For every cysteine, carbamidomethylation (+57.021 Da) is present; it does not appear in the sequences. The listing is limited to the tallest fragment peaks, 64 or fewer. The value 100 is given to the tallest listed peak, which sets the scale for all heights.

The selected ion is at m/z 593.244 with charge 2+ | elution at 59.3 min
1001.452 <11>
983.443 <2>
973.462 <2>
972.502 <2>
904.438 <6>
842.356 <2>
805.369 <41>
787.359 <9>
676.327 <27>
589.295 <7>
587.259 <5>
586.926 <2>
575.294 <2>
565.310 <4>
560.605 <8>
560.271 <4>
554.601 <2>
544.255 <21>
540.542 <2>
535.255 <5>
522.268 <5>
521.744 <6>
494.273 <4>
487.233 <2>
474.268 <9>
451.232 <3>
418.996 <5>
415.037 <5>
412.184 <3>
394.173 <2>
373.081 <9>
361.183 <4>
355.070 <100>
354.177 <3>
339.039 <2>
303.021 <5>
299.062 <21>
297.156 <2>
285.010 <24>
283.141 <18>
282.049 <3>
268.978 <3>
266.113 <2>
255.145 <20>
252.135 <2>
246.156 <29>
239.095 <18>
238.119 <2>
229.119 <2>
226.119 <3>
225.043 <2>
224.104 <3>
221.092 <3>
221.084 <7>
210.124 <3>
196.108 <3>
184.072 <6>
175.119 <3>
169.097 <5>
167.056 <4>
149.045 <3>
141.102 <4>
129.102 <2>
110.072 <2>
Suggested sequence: NS[+79.9663]VESDLDAR - 99%
Mods: phosphorylation on S2
Calculated mass: 1184.4711 Da
Explained intensity: 36%
Protein's organism: Mus musculus
Measured neutral mass: 1184.473 Da
Peptide ends: one end was not made by the enzyme
Matched peaks: 175.119 y1; 246.156 y2; 361.183 y3; 474.268 y4; 589.295 y5; 676.327 y6; 805.369 y7; 904.438 y8; 282.049 b2; 787.359 y7-H2O; 973.462 y9-H3PO4; 487.233 y9-H3PO4++; 184.072 b2-H3PO4; 283.141 b3-H3PO4; 412.184 b4-H3PO4; 842.356 b8-H3PO4; 544.255 precursor-H3PO4++

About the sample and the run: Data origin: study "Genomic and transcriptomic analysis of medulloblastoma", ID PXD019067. The biological source of the sample is Mus musculus. The sample: material: cerebellar neural progenitor cells (primary culture); extract: phosphopeptides. The protein sample was treated with trypsin for digestion. The instrument used was LTQ Orbitrap Elite.